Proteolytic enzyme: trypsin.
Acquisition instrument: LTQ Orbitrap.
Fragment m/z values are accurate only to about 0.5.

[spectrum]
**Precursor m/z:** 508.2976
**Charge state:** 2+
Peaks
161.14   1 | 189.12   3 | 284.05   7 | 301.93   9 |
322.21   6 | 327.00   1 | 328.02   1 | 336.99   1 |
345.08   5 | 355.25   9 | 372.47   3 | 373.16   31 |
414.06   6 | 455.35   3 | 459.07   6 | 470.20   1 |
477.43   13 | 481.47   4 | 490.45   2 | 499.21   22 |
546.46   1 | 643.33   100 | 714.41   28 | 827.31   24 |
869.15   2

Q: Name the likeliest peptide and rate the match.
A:
* TSLAPGSGVVK, confident

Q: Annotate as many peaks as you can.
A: 161.14 (a2); 189.12 (b2); 284.05 (b3-H2O); 301.93 (b3); 322.21 (y7 2+); 355.25 (b4-H2O); 373.16 (b4); 414.06 (y9 2+); 470.20 (b5); 499.21 (precursor-H2O 2+); 643.33 (y7); 714.41 (y8); 827.31 (y9)

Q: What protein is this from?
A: Aconitate hydratase (LOC_Os03g04410, Q10S34), residues 561 to 571 (not unique: other genes encoding it, 1).